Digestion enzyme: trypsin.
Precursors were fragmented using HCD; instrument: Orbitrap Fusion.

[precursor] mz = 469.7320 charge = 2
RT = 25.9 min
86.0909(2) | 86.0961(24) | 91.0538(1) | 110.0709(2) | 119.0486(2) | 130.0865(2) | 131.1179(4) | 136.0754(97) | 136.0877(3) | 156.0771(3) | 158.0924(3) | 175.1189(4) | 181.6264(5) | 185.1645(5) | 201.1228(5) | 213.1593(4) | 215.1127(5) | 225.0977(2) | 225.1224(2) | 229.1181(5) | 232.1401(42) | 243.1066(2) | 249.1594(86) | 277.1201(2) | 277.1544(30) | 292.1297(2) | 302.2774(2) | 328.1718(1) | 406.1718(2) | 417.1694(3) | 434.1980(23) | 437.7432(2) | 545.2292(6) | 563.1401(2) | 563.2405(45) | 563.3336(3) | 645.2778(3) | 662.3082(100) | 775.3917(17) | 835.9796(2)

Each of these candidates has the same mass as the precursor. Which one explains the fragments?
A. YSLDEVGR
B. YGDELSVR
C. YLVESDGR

Option C. Matching the b and y ions to the spectrum gives 3 for A, 2 for B and 7 for C.

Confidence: high
Fragment assignments:
  86.0961 Imm-L/I
  136.0754 Imm-Y
  158.0924 y(1)-NH3+
  175.1189 y(1)+
  185.1645 int(LV-CO)
  201.1228 int(VE-CO)
  213.1593 int(LV)
  215.1127 y(2)-NH3+
  229.1181 int(VE)
  232.1401 y(2)+
  249.1594 a(2)+
  277.1544 b(2)+
  417.1694 y(4)-NH3+
  434.1980 y(4)+
  545.2292 y(5)-H2O+
  563.2405 y(5)+
  645.2778 y(6)-NH3+
  662.3082 y(6)+
  775.3917 y(7)+